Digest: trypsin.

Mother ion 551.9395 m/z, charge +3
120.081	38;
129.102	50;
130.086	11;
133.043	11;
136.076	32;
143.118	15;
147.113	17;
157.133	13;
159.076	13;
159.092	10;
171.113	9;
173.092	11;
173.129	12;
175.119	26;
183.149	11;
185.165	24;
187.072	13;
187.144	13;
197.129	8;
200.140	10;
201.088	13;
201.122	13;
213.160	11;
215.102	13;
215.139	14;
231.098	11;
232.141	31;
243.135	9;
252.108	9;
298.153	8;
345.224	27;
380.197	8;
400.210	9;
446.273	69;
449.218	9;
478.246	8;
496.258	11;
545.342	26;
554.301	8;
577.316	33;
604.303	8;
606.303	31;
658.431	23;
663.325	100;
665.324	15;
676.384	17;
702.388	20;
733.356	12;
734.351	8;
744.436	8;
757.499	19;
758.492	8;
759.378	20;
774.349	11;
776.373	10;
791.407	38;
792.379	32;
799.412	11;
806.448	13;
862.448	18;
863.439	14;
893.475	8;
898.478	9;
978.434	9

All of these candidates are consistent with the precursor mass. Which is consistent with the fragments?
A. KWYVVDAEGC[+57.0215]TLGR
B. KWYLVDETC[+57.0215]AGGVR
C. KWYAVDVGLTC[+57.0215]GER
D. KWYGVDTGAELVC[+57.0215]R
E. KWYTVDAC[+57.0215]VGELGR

KWYVVDAEGC[+57.0215]TLGR, listed as A.

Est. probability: 99%
Annotation: 663.325 y_6 | 446.273 y_4 | 791.407 b_6 | 577.316 b_4 | 136.076 immonium Y | 232.141 y_2 | 606.303 y_5 | 345.224 y_3 | 175.119 y_1 | 862.448 b_7 | 676.384 b_5 | 143.118 int(LG-CO) | 215.139 int(TL) | 187.072 int(DA) | 187.144 int(TL-CO) | 215.102 int(VD) | 201.088 int(AE) | 159.076 int(DA-CO) | 133.043 immonium C(cam) | 173.092 int(AE-CO) | 774.349 y_7-H2O | 159.092 immonium W | 171.113 int(LG) | 978.434 y_9 | 449.218 int(WYV) | 478.246 b_3 | 197.129 int(TL-H2O) | 298.153 b_2-NH3